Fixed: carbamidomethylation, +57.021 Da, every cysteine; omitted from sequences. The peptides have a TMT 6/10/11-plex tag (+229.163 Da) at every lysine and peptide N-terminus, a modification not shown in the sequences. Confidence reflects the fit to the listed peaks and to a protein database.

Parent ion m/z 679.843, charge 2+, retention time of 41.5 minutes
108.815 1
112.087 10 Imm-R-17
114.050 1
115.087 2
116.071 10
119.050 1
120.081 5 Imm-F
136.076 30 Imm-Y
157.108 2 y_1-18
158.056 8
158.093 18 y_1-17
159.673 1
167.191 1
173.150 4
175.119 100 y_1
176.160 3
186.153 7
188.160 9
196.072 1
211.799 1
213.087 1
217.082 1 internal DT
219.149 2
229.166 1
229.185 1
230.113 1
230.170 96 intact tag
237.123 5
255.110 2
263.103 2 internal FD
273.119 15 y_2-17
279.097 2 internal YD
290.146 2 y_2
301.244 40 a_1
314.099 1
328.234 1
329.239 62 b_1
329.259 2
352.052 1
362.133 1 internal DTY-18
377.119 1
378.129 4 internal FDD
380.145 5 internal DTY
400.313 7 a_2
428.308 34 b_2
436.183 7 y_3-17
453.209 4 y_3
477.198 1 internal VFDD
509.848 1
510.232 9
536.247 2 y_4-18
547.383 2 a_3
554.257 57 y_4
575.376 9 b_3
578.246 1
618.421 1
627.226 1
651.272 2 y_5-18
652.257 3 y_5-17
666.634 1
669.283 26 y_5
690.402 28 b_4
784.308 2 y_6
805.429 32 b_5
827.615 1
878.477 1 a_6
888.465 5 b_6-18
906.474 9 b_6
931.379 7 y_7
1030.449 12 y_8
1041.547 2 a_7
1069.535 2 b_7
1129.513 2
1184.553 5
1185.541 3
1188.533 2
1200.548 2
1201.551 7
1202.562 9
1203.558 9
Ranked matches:
1) VVFDDTYDR, very high, 99%
Mods: only the fixed ones
Formula: C58[13C]4H92N13[15N]O20
Calculated mass: 1357.6717 Da
Explained intensity: 83%
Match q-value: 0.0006
Species: Mus musculus
Residues whose order the peaks leave open: none

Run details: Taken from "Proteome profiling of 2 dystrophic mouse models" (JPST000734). Organism of origin: Mus musculus. Peptides were generated by digestion with trypsin. Peptides were fragmented with HCD and the spectra were recorded on Q Exactive.